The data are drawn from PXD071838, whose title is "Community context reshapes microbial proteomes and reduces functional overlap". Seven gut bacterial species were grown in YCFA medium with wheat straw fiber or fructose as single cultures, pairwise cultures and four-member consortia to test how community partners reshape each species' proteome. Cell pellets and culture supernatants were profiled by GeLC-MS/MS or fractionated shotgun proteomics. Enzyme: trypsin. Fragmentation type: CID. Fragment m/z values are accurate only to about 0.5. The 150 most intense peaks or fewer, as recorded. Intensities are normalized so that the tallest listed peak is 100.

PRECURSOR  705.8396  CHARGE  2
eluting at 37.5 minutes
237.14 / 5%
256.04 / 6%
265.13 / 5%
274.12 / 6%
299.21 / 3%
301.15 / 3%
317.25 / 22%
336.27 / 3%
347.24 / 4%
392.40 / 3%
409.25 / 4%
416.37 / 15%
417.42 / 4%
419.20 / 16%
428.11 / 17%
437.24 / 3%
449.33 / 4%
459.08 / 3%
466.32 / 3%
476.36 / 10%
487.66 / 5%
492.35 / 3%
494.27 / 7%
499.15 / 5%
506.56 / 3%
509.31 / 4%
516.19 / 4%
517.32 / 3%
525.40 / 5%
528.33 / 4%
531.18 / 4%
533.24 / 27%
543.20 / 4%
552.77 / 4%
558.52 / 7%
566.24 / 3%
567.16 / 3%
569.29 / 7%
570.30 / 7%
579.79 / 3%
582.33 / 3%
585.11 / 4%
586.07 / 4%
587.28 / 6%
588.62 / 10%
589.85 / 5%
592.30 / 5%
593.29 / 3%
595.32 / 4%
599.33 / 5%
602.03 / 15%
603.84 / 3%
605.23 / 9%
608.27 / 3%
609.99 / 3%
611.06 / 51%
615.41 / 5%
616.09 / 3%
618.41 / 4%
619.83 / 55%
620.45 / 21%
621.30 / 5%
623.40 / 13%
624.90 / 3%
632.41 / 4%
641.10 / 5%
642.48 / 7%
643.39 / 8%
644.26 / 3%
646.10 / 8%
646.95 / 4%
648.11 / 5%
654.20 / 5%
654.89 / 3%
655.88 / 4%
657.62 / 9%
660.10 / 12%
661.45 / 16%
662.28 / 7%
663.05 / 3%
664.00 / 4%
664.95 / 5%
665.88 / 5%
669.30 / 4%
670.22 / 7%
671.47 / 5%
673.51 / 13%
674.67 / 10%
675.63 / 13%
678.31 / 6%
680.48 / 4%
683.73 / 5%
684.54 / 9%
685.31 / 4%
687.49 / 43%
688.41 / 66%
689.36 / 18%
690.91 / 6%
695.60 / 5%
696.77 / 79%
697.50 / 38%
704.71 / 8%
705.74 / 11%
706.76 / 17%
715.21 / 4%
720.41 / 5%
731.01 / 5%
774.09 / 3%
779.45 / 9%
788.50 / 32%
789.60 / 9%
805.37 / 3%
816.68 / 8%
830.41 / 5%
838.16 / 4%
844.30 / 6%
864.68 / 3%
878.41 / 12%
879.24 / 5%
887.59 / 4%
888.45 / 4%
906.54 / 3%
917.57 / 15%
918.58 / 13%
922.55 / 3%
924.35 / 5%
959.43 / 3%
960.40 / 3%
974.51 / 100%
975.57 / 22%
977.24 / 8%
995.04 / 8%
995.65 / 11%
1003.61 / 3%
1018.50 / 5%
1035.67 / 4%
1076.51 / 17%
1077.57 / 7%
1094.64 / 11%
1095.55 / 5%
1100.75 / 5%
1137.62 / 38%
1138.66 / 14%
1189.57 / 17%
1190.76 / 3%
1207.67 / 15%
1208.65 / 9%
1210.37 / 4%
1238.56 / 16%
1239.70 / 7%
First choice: TATYGEDDAAVIGK (very high, 99%)
PTMs: none
Calculated monoisotopic mass: 1409.6674 Da
Error: -2.0 ppm
Explained intensity: 45%
Bond coverage: 11 of 13
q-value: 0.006
Protein match: LPXTG-motif cell wall anchor domain-containing protein/fimbrial isopeptide formation D2 domain-containing protein (SAMN02745229_01516, A0A1M5YIL5)
Location: 455-468
Species: Butyrivibrio fibrisolvens
Neutral mass: 1409.665 Da
Order not shown by the fragments: T1-A2, G13-K14
Fragment annotation: 317.25 = y3 +IGK | 416.37 = y4 +V | 558.52 = y6 +AA | 673.51 = y7 +D | 788.50 = y8 +D | 917.57 = y9 +E | 974.51 = y10 +G | 1137.62 = y11 +Y | 1238.56 = y12 +T | 619.83 = y12^2+ | 274.12 = b3 +TAT | 437.24 = b4 +Y | 494.27 = b5 +G | 623.40 = b6 +E | 924.35 = b9 +DDA | 1094.64 = b11 +AV | 1207.67 = b12 +I | 611.06 = y12-H2O^2+ | 419.20 = b4-H2O | 476.36 = b5-H2O | 605.23 = b6-H2O | 720.41 = b7-H2O | 1076.51 = b11-H2O | 1189.57 = b12-H2O | 409.25 = a4 | 466.32 = a5 | 595.32 = a6 | 696.77 = prec-H2O^2+ | 417.42 = y4 iso1 | 789.60 = y8 iso1 | 975.57 = y10 iso1 | 1077.57 = b11-H2O iso1 | 1095.55 = b11 iso1 | 1138.66 = y11 iso1 | 1190.76 = b12-H2O iso1 | 1208.65 = b12 iso1 | 1239.70 = y12 iso1